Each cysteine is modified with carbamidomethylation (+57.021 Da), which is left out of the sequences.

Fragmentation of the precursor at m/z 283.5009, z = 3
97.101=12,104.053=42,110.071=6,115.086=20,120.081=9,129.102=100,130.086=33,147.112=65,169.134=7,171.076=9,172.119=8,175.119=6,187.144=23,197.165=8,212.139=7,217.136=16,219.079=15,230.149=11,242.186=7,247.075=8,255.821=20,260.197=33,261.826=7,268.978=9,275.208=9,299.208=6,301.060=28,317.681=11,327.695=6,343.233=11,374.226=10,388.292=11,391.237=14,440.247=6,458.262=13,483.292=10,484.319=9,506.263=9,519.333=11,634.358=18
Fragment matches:
m/z 104.053: M immonium
m/z 129.102: y1-H2O
m/z 130.086: y1-NH3
m/z 147.112: y1
m/z 172.119: b3 2+
m/z 212.139: b2-H2O
m/z 230.149: b2
m/z 242.186: y2-H2O
m/z 260.197: y2
m/z 343.233: b3
m/z 391.237: y3
m/z 440.247: b4-H2O
m/z 458.262: b4
m/z 506.263: y4
Possible sequences:
* KTLDMIK - 80%
Precursor neutral mass: 847.481 Da

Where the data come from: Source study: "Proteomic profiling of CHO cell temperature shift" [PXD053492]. Material from Cricetulus griseus was analysed. Recorded for this sample: strain: CHO-K1 (monoclonal antibody producing); material: cells; medium: SFM-II; treatment: temperature shift to 31 °C. The enzyme used for digestion was trypsin. These are HCD spectra acquired on Orbitrap Eclipse.